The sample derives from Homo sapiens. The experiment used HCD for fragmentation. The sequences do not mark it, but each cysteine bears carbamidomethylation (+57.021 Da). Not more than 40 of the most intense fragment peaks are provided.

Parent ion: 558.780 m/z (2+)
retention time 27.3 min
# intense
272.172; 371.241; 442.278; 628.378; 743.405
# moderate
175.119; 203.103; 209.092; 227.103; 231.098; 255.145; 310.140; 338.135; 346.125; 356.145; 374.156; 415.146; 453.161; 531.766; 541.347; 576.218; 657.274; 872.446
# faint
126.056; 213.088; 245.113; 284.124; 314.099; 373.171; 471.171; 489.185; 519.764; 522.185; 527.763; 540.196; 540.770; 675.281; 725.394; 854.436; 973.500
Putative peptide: (+42.01)-TTEDSVAVPR
Match probability: 99%
Modified residues: acetylation on the N-terminus
Monoisotopic mass: 1115.5459 Da
Bonds covered: 9 of 9
Protein: Probable E3 ubiquitin-protein ligase HERC3 (HERC3, Q15034)
Protein's organism: Homo sapiens
Precursor neutral mass: 1115.545 Da
Peaks accounted for:
175.119  y1
272.172  y2
371.241  y3
442.278  y4
541.347  y5
628.378  y6
743.405  y7
872.446  y8
973.500  y9
245.113  b2
374.156  b3
489.185  b4
576.218  b5
675.281  b6
255.145  y2-NH3
725.394  y7-H2O
854.436  y8-H2O
227.103  b2-H2O
356.145  b3-H2O
471.171  b4-H2O
657.274  b6-H2O
203.103  int(TE-CO)
213.088  int(TE-H2O)
231.098  int(TE)
346.125  int(TED)
373.171  int(DSVA)